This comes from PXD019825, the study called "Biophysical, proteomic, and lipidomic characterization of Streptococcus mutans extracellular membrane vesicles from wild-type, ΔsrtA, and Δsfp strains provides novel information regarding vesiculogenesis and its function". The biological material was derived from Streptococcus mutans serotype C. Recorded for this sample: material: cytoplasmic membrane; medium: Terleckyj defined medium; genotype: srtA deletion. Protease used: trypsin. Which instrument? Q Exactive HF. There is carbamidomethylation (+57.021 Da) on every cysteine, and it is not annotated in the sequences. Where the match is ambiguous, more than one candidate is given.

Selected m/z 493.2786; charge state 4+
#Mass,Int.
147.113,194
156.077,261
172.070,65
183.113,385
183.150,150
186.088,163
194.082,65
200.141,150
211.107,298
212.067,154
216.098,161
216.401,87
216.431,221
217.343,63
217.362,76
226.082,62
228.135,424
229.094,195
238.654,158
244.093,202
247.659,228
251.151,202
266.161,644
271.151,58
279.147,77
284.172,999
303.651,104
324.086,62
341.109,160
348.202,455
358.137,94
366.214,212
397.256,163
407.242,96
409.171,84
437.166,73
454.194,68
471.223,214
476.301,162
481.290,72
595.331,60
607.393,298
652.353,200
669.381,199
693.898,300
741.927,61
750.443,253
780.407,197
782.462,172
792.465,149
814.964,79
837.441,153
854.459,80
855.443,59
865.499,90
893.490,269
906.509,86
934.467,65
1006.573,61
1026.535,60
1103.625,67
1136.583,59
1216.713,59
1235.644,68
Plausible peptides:
* LNNEINRPINGQIPLHK - 99%
Elemental formula: C86H144N28O25; Monoisotopic mass: 1969.0857 Da; Precursor error: -0.2 ppm; Bond coverage: 13 of 16; Residues the ladder does not order: L1-N2, N6-R7, P8-I9
Fragment matches: 284.17 y2, 266.16 y2-H2O, 348.20 int. PLH, 228.14 b2, 693.90 y12 2+, 607.39 y5, 211.11 b2-NH3, 750.44 y13 2+, 247.66 y4 2+, 471.22 b4, 147.11 y1, 397.26 y3, 476.30 y4-H2O, 200.14 a2, 792.47 y7, 358.14 int. NNE, 906.51 y8, 854.46 b7, 814.96 y14 2+, 481.29 int. INRP, 454.19 b4-NH3, 1235.64 b11, 934.47 b8-NH3, 741.93 y13-NH3 2+